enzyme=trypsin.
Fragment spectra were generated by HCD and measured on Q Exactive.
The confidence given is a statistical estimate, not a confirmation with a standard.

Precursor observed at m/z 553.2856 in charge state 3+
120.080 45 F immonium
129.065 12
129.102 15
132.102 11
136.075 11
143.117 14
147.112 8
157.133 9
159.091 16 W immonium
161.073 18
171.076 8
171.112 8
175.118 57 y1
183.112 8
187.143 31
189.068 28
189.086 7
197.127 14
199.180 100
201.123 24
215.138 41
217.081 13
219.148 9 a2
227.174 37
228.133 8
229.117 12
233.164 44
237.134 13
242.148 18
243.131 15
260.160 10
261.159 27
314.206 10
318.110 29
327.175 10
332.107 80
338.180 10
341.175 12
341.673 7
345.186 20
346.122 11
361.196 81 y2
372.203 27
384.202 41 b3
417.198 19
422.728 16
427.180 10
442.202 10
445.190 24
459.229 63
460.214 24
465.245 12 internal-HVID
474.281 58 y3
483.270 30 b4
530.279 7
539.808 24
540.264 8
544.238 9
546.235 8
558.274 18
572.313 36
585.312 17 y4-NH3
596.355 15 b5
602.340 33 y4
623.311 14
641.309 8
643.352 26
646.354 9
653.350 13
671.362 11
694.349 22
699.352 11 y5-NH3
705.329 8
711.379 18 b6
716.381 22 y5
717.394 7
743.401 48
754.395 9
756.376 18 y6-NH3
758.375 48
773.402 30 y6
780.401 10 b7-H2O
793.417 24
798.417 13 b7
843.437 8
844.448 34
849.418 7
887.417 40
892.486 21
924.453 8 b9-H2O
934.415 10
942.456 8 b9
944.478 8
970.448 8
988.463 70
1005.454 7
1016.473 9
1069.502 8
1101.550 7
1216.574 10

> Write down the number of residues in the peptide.
It contains 14 residues.

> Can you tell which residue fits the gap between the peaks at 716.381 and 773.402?
The gap comes to 57.021. The residue that fits is glycine (G), residue mass 57.021.

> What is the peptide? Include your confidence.
FVHVIDSSGNQLWR
Confidence in the match: 99%
Alternatives: n/a

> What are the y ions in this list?
y1, y2, y3, y4, y5 and y6.

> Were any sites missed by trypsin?
It has none.